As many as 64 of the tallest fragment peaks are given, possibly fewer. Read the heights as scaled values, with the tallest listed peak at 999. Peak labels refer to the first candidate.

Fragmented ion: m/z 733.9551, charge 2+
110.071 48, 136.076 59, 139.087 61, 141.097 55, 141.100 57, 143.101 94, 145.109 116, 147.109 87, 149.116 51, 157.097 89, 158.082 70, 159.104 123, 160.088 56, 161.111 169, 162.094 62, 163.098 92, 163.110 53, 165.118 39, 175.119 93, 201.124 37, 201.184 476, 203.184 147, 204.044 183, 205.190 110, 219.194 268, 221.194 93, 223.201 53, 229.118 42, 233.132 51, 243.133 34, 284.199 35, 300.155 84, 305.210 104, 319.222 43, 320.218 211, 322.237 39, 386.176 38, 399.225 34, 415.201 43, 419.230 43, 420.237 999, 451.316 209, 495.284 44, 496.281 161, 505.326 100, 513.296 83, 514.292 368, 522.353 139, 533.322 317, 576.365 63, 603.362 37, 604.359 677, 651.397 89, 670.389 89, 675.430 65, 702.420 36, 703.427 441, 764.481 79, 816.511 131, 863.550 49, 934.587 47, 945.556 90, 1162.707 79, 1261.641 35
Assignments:
mz,ion
451.316,y(1)
522.353,y(2)
651.397,y(3)
764.481,y(4)
863.550,y(5)
934.587,y(6)
420.237,b(1)
533.322,b(2)
604.359,b(3)
703.427,b(4)
816.511,b(5)
945.556,b(6)
505.326,a(2)
576.365,a(3)
675.430,a(4)
243.133,internal IQ(deam)
305.210,whole tag
Suggested sequence: (itraq8)-DIAVIQ(deam)AK(itraq8) [almost certain, 99%]
Mods: an iTRAQ 8-plex tag on the N-terminus, deamidation on Q6 and an iTRAQ 8-plex tag on K8; Chemical formula: C52[13C]14H115N15[15N]2O19; Calculated mass: 1465.8966 Da; Precursor mass error: -0.6 ppm; Bonds covered: 7 of 7; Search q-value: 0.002; Source protein: Uncharacterized protein (PTTT1_LOCUS34870, A0A8J9SRC8); Protein's organism: Phaeodactylum tricornutum; Precursor neutral mass: 1465.896 Da; Residues whose order the peaks leave open: none

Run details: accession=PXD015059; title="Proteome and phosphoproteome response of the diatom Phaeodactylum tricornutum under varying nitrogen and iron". This sample is of Phaeodactylum tricornutum origin. Sample details: material: cells. Digestion of the proteins employed trypsin. For these measurements the instrument was LTQ Orbitrap Velos.